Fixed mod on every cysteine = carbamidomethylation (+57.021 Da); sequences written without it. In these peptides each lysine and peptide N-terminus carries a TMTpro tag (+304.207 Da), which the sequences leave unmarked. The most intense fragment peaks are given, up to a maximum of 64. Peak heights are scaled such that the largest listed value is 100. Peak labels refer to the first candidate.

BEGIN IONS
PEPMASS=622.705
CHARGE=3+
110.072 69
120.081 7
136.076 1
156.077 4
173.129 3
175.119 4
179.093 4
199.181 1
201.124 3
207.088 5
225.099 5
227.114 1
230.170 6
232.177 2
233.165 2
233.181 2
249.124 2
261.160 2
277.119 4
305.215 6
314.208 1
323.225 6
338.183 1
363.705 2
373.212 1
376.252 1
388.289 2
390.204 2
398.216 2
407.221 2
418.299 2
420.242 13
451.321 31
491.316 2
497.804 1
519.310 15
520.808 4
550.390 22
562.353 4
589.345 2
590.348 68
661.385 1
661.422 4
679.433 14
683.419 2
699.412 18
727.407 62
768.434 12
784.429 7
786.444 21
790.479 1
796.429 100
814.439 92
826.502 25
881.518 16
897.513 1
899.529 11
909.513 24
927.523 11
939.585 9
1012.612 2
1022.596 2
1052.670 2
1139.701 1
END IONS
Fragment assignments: {"110.07": "immonium H", "120.08": "immonium F", "173.13": "internal SI-CO", "201.12": "internal SI", "207.09": "internal HS-H2O", "225.10": "internal HS", "233.17": "internal IF-CO", "249.12": "internal FE-CO", "261.16": "internal IF", "277.12": "internal FE", "305.22": "cleaved tag", "314.21": "internal SII", "338.18": "internal HSI", "390.20": "internal IFE", "420.24": "b(1)", "451.32": "y(1)", "491.32": "a(2)", "519.31": "b(2)", "520.81": "b(7)^2+", "550.39": "y(2)", "562.35": "a(3)", "590.35": "b(3)", "661.42": "y(3)-H2O", "679.43": "y(3)", "699.41": "a(4)", "727.41": "b(4)", "786.44": "a(5)", "796.43": "b(5)-H2O", "814.44": "b(5)", "826.50": "y(4)", "899.53": "a(6)", "909.51": "b(6)-H2O", "927.52": "b(6)", "939.59": "y(5)", "1022.60": "b(7)-H2O", "1052.67": "y(6)", "1139.70": "y(7)"}
Matches: {"DVAHSIIFEVK": 0.99}
Elemental formula: C74[13C]14H142N16[15N]4O23
Explained intensity: 88%
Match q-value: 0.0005
Protein match: Ubiquitin-like modifier-activating enzyme ATG7 (ATG7, O95352)
Protein's organism: Homo sapiens

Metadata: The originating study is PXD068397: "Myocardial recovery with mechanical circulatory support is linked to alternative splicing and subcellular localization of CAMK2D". The origin of the sample is Homo sapiens. Peptides were generated by digestion with trypsin. Recorded on Q Exactive HF-X. Fragments with a clear isotope pattern were recalculated as singly charged ions.